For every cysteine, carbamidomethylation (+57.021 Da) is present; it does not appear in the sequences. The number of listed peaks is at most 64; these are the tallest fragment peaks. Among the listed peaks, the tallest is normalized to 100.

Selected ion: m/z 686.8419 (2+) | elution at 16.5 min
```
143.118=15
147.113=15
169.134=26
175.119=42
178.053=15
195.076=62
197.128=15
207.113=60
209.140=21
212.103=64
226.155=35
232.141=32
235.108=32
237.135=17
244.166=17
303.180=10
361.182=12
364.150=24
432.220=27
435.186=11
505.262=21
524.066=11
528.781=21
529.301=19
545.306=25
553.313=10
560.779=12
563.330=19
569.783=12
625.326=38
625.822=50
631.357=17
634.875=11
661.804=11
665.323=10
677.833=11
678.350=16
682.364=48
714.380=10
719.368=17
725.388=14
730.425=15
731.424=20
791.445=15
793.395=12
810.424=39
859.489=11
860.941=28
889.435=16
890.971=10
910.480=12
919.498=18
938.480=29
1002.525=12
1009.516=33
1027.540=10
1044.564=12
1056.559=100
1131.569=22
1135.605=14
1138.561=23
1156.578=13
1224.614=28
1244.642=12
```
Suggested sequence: SFEAQQHLAEGR - 90%
Modified residues: none
Calculated monoisotopic mass: 1371.6531 Da
Precursor error: +11.7 ppm
Intensity explained: 35%
Precursor neutral mass: 1371.669 Da
Order not shown by the fragments: S1-F2
Peak identities: y1 (175.12), a2 (207.11), y2 (232.14), b2 (235.11), y3 (361.18), b3 (364.15), y4 (432.22), b4 (435.19), y9++ (505.26), y5 (545.31), y10-H2O++ (560.78), y10++ (569.78), prec-H2O++ (677.83), y6 (682.36), y7-NH3 (793.40), y7 (810.42), y8 (938.48), y9 (1009.52), y10 (1138.56)

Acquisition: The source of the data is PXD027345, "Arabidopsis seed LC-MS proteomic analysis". Organism: Arabidopsis thaliana. The sample: strain: Columbia-0; material: germinating seeds; genotype: wild type; extract: total protein, chloroform/methanol precipitation, tryptic digest. The protein sample was treated with trypsin for digestion. The measurements used Q Exactive HF as the mass spectrometer and HCD for fragmentation.